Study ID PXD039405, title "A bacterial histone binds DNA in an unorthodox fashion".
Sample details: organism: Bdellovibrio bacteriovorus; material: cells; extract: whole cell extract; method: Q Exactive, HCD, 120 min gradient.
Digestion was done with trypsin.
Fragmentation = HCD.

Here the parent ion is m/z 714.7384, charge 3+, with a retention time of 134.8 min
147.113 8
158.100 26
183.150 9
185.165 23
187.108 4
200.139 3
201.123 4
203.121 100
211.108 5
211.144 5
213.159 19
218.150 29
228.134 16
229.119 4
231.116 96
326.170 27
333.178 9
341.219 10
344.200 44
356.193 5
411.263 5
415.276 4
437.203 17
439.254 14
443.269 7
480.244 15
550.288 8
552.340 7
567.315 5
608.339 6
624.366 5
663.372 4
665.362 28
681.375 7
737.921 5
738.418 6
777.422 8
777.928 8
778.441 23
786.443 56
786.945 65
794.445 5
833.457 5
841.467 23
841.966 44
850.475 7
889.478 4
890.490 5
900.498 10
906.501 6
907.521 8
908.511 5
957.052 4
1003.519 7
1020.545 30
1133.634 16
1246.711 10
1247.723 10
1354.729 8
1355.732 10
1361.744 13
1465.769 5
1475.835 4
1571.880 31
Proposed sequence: MVIVQPLDLLNQIGKFDAK
Probability: 99%
Alternative assignments: none in contention
Calculated mass: 2141.1918 Da; Precursor mass error: +0.7 ppm; Matched intensity: 85%; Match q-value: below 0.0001; Source protein: Small ribosomal subunit protein uS9 (rpsI, Q6MQH4); Species: Bdellovibrio bacteriovorus; Precursor neutral mass: 2141.193 Da; Order not shown by the fragments: M1-V2
Fragment annotation:
y1 147.113
int PL-CO 183.150
int VI-CO 185.165
y2-H2O 200.139
y2-NH3 201.123
a2 203.121
int PL 211.144
int VI 213.159
y2 218.150
int VQ 228.134
int LD 229.119
b2 231.116
int PLD 326.170
y3 333.178
int IVQ 341.219
b3 344.200
int LNQ 356.193
a4 415.276
int PLDL 439.254
b4 443.269
y4 480.244
int PLDLL 552.340
y10++ 567.315
y5 608.339
y6 665.362
y12++ 681.375
y13++ 737.921
y13++ M+1 738.418
y14-NH3++ 777.928
y7 778.441
y14++ 786.443
y14++ M+1 786.945
y15-H2O++ 841.467
y15-NH3++ 841.966
y15++ 850.475
y8-NH3 889.478
y8 906.501
y9-NH3 1003.519
y9 1020.545
y10 1133.634
y11 1246.711
y11 M+1 1247.723
y12 1361.744
y14 1571.880